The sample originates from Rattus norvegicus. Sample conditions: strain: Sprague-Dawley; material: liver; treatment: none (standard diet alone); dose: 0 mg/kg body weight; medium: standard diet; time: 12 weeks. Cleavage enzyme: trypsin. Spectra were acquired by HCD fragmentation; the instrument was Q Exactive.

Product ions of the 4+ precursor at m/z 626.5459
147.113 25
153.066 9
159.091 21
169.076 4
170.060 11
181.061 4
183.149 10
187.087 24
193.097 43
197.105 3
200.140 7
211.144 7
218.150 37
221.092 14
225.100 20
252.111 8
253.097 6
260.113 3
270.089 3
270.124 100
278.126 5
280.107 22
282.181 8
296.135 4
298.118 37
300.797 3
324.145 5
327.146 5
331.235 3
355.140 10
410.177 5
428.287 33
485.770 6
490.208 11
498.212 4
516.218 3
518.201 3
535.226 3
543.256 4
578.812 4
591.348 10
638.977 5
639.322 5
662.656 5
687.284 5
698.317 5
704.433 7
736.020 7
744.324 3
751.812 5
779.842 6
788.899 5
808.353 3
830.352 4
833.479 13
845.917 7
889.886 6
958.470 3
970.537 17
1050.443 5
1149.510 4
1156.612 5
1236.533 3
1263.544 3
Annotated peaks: 147.11 (y1 +K), 218.15 (y2 +A), 331.24 (y3 +I), 428.29 (y4 +P), 591.35 (y5 +Y), 704.43 (y6 +L), 833.48 (y7 +E), 970.54 (y8 +H), 485.77 (y8++), 1156.61 (y9 +W), 578.81 (y9++), 788.90 (y13++), 845.92 (y14++ +N), 638.98 (y16+++ +SH), 662.66 (y17+++ +A), 736.02 (y19+++ +GY), 298.12 (b2 +[Glu->pyro-Glu]-EW), 355.14 (b3 +G), 518.20 (b4 +Y), 200.14 (y2-H2O), 280.11 (b2-H2O), 270.12 (a2), 327.15 (a3), 490.21 (a4), 183.15 (int. PI-CO), 193.10 (int. GY-CO), 197.11 (int. SH-CO), 211.14 (int. PI), 221.09 (int. GY), 225.10 (int. SH), 252.11 (int. HN), 278.13 (int. ASH-H2O), 282.18 (int. PIA), 296.14 (int. ASH), 324.15 (int. HW), 410.18 (int. ASHN), 543.26 (int. HELY), 159.09 (Imm-W)
Possible sequences: {"[Glu->pyro-Glu]-EWGYASHNGPEHWHELYPIAK": "70%"}